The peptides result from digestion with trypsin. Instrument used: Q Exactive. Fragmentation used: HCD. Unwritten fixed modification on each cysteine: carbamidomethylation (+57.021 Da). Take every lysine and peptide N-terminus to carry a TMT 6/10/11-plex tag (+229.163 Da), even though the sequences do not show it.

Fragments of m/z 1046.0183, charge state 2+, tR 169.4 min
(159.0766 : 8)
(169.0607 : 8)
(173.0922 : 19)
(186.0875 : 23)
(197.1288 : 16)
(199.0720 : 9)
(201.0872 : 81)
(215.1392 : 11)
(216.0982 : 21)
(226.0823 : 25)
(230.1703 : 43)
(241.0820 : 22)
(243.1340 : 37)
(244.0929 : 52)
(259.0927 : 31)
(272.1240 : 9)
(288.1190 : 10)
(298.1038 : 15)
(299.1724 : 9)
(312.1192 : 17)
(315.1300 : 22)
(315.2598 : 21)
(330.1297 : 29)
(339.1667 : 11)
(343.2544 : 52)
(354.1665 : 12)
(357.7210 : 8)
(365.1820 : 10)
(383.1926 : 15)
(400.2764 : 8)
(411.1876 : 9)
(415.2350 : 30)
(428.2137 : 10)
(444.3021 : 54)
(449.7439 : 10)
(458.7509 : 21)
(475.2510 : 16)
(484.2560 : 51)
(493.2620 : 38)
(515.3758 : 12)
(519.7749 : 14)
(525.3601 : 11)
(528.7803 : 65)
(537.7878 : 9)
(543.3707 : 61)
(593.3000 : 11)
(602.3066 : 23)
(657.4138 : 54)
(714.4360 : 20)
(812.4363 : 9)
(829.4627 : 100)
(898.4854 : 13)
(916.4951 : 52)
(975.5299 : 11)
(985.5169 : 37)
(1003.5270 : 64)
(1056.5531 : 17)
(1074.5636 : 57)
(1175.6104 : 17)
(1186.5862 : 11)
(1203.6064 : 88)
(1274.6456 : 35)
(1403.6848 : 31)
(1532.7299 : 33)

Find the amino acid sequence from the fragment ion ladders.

Given a precursor m/z of 1046.0183 and a charge of 2+, the neutral mass equals 2090.022 Da.

Take a proton (1.007) as the start and read the b series from the N-terminus:
b1 343.2544: +342.2471 = L/I with the terminal +229.16
b2 444.3021: +101.0477 = T
b3 543.3707: +99.0686 = V
b4 657.4138: +114.0431 = N
b5 714.4360: +57.0222 = G
b6 829.4627: +115.0267 = D
b7 916.4951: +87.0324 = S
b8 1003.5270: +87.0319 = S
b9 1074.5636: +71.0366 = A
b10 1203.6064: +129.0428 = E
b11 1274.6456: +71.0392 = A
b12 1403.6848: +129.0392 = E
b13 1532.7299: +129.0451 = E
The last b ion falls 540.29 short of MH+ minus water, which corresponds to an open gap

So far the sequence reads LTVNGDSSAEAEE[gap 540.29], with masses in place of the unread parts. Each L may be isoleucine.

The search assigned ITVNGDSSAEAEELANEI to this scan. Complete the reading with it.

540.29 = LANEI (calculated 540.291)
The peptide's calculated mass is 2090.022 Da.

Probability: 99%
Peaks accounted for:
internal SA: 159.0766
internal AE-CO: 173.0922
internal AN: 186.0875
internal AE: 201.0872
internal NE-CO: 216.0982
internal NE-H2O: 226.0823
tag ion: 230.1703
internal EE-H2O: 241.0820
y2-H2O: 243.1340
internal NE: 244.0929
internal EE: 259.0927
internal AEA: 272.1240
internal SAE: 288.1190
internal LAN: 299.1724
internal EAE-H2O: 312.1192
internal ANE: 315.1300
a1: 315.2598
internal EAE: 330.1297
b1: 343.2544
y4-H2O: 428.2137
b2: 444.3021
a3: 515.3758
b3-H2O: 525.3601
b3: 543.3707
b4: 657.4138
b5: 714.4360
b6-NH3: 812.4363
b6: 829.4627
b7-H2O: 898.4854
b7: 916.4951
a8: 975.5299
b8-H2O: 985.5169
b8: 1003.5270
b9-H2O: 1056.5531
b9: 1074.5636
a10: 1175.6104
b10-NH3: 1186.5862
b10: 1203.6064
b11: 1274.6456
b12: 1403.6848
b13: 1532.7299